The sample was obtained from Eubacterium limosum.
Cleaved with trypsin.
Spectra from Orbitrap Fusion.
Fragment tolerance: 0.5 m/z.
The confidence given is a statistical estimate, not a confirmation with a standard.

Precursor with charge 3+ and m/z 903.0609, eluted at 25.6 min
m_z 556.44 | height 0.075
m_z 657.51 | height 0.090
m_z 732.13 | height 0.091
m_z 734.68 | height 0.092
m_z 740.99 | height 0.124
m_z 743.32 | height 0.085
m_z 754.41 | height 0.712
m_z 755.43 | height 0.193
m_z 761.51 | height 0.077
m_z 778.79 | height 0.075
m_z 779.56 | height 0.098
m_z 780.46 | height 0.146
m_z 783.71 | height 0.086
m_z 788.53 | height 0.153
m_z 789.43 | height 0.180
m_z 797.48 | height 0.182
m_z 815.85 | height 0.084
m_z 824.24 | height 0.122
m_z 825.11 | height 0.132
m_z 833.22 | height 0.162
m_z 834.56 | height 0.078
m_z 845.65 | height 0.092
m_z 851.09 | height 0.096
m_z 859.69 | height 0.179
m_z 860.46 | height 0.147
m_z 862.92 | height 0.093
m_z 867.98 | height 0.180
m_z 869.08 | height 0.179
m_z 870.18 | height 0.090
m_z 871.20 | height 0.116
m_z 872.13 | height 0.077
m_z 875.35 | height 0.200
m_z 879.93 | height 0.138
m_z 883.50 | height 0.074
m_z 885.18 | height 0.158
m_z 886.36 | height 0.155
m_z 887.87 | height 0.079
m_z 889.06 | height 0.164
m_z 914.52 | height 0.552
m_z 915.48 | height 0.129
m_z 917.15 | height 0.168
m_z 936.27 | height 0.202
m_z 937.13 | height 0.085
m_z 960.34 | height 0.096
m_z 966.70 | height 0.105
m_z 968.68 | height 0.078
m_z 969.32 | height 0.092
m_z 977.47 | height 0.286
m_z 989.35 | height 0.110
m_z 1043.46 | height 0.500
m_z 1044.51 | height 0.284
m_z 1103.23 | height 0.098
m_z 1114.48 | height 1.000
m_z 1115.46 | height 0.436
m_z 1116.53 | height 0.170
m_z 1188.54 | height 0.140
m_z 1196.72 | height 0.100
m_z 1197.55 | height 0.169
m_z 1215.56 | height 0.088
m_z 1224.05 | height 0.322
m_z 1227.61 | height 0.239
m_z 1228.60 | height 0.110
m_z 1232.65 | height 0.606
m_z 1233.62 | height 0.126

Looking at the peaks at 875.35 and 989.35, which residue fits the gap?
The step is 114.00; asparagine (N) has residue mass 114.04 and matches it.

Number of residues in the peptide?
Number of residues: 25.

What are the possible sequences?
GDKNSNC(cam)VNC(cam)GNC(cam)IAEC(cam)PTGALAPK (prob. 99%)

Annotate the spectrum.
y6 at 556.44 | y7 at 657.51 | y8 at 754.41 | y9 at 914.52 | y10 at 1043.46 | y11 at 1114.48 | y12 at 1227.61 | y17++ at 917.15 | y18++ at 966.70 | b8 at 875.35 | b9 at 989.35 | b13++ at 740.99 | b14++ at 797.48 | b17++ at 977.47 | b23++ at 1232.65 | y8 isotope at 755.43 | y9 isotope at 915.48 | y10 isotope at 1044.51 | y11 isotope at 1115.46 | y12 isotope at 1228.60